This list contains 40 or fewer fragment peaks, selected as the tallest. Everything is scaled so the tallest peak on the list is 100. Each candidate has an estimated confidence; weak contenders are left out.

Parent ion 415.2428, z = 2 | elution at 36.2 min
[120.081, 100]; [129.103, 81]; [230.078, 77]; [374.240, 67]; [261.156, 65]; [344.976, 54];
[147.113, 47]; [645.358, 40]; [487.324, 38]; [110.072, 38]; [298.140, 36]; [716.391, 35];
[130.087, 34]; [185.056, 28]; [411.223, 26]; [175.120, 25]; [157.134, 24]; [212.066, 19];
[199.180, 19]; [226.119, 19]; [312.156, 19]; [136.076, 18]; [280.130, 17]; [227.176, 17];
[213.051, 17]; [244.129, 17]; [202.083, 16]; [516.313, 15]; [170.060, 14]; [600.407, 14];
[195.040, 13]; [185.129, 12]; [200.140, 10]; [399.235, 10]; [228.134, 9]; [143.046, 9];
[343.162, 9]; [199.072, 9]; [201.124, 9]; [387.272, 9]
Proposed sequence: DNIILNK
Reliability: probable
Competing matches: DNLILNK - outside chance
Chemical formula: C36H64N10O12
Monoisotopic mass: 828.4705 Da
Mass error: +0.6 ppm
Protein match: Multifunctional fusion protein (gcvTPA, Q186L1)
Fragment assignments (best match):
- 129.103: y1-H2O
- 230.078: b2
- 374.240: y3
- 261.156: y2
- 147.113: y1
- 487.324: y4
- 130.087: y1-NH3
- 212.066: b2-H2O
- 213.051: b2-NH3
- 244.129: y2-NH3
- 202.083: a2
- 600.407: y5
- 343.162: b3

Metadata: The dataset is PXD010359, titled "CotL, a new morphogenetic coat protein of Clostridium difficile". Origin (species): Clostridioides difficile 630. Sample conditions: strain: 630; material: spores; extract: total spore proteins, urea 8 M. The enzyme used for digestion was trypsin. Mass spectrometer: Q Exactive HF. Fragmentation method: HCD.